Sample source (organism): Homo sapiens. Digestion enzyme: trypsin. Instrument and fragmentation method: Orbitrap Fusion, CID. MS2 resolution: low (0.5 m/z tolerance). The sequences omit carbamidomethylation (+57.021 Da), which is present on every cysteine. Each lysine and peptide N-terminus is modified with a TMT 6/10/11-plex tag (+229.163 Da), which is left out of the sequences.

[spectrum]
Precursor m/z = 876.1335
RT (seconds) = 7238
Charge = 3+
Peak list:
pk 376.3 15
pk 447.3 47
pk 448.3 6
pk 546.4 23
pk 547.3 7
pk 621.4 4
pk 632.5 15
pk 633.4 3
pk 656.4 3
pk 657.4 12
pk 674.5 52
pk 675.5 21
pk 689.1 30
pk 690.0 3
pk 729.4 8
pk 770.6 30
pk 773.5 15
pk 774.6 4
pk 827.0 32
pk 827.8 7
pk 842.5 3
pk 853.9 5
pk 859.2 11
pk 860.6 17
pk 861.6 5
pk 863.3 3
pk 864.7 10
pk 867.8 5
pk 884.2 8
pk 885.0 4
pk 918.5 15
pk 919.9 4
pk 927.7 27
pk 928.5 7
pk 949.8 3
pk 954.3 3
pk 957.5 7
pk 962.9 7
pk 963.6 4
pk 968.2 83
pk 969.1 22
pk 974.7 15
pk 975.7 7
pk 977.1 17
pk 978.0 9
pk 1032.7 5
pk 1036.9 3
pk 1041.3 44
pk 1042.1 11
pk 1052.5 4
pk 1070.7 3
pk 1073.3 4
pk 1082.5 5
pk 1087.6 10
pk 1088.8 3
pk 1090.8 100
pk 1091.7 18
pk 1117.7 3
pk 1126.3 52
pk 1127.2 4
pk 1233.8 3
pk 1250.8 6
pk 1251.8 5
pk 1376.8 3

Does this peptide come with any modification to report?
Modifications to report: none.

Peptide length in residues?
The peptide has 18 residues.

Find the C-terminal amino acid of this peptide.
Lysine, K.

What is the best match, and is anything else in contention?
HFTNPYCNIYLNSVQVAK
Match probability: 99%

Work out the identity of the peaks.
376.3 is y_1, 447.3 is y_2, 448.3 is y_2 13C, 546.4 is y_3, 547.3 is y_3 13C, 632.5 is b_8²⁺, 656.4 is y_4-H2O, 657.4 is y_4-NH3, 674.5 is y_4, 675.5 is y_4 13C, 689.1 is b_9²⁺, 729.4 is b_4, 770.6 is b_10²⁺, 773.5 is y_5, 774.6 is y_5 13C, 827.0 is b_11²⁺, 842.5 is y_6-H2O, 860.6 is y_6, 861.6 is y_6 13C, 884.2 is b_12²⁺, 918.5 is b_13-H2O²⁺, 927.7 is b_13²⁺, 949.8 is y_14²⁺, 957.5 is y_7-NH3, 968.2 is b_14-H2O²⁺, 974.7 is y_7, 975.7 is y_7 13C, 977.1 is b_14²⁺, 1041.3 is b_15²⁺, 1070.7 is y_8-NH3, 1087.6 is y_8, 1090.8 is b_16²⁺, 1126.3 is b_17²⁺, 1250.8 is y_9, 1251.8 is y_9 13C, 1376.8 is b_9

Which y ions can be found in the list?
y1, y2, y3, y4, y5, y6, y7, y8, y9 and y14.

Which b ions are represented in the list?
b4, b8, b9, b10, b11, b12, b13, b14, b15, b16 and b17.